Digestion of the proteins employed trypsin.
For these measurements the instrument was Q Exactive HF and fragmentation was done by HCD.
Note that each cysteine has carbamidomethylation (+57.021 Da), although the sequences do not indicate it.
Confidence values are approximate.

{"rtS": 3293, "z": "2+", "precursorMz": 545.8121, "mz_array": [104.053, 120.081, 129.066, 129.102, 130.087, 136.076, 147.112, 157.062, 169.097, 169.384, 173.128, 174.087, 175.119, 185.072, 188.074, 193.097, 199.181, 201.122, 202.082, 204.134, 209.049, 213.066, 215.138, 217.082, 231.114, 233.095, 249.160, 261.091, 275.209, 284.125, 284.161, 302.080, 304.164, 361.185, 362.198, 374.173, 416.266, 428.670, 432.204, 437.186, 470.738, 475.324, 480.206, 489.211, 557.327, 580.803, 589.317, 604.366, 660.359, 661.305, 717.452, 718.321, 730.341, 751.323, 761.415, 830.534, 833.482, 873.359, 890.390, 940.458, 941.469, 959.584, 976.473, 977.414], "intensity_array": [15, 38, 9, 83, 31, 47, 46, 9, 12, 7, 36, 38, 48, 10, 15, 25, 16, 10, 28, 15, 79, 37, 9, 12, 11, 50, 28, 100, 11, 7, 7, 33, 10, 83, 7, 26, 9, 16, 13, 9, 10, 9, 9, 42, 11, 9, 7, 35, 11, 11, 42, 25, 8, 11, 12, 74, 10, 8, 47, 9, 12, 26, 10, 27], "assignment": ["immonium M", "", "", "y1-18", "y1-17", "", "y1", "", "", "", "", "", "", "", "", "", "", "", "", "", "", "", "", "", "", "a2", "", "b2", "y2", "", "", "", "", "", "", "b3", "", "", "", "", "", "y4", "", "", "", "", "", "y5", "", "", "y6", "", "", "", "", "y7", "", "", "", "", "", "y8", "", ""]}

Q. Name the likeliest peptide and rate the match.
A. {"MEIIESIKK": "high, 99%"}

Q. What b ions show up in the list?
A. b2 and b3.